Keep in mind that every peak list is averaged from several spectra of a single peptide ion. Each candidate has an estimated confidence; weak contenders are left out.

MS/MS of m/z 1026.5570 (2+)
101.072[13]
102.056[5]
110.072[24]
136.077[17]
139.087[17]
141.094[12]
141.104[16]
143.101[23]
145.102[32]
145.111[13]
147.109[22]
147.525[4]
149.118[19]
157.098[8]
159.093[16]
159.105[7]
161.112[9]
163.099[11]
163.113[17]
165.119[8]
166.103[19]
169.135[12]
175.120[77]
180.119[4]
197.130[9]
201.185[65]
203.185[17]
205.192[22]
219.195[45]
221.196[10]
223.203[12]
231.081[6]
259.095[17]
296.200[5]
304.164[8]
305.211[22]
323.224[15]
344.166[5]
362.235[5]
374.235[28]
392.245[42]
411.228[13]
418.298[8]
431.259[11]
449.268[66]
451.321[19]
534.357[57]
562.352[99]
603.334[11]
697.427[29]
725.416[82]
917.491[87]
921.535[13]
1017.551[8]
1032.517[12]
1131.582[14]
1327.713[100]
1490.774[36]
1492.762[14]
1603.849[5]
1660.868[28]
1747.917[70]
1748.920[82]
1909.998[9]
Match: [iTRAQ8plex]-SGLYPVVDSVQWIER (prob. 0.99)
PTMs: an iTRAQ 8-plex tag on the N-terminus | Calculated monoisotopic mass: 2051.0994 Da | Explained intensity: 61% | Bonds covered: 10 of 14 | Organism: Escherichia coli
Explained peaks: y1 = 175.120, y2 = 304.164, y4 = 603.334, y7 = 917.491, y8 = 1032.517, y9 = 1131.582, y11 = 1327.713, y12 = 1490.774, y13 = 1603.849, y14 = 1660.868, b1 = 392.245, b2 = 449.268, b3 = 562.352, b4 = 725.416, b6 = 921.535, b13 = 1748.920, b2-H2O = 431.259, a3 = 534.357, a4 = 697.427, prec-H2O++ = 1017.551, PV-CO internal = 169.135, PV internal = 197.130, PVV internal = 296.200, PVVD internal = 411.228, immonium Q = 101.072, immonium E = 102.056, immonium Y = 136.077, immonium W = 159.093, tag ion = 305.211

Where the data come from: Sampled organism(s): Escherichia coli. These are HCD spectra.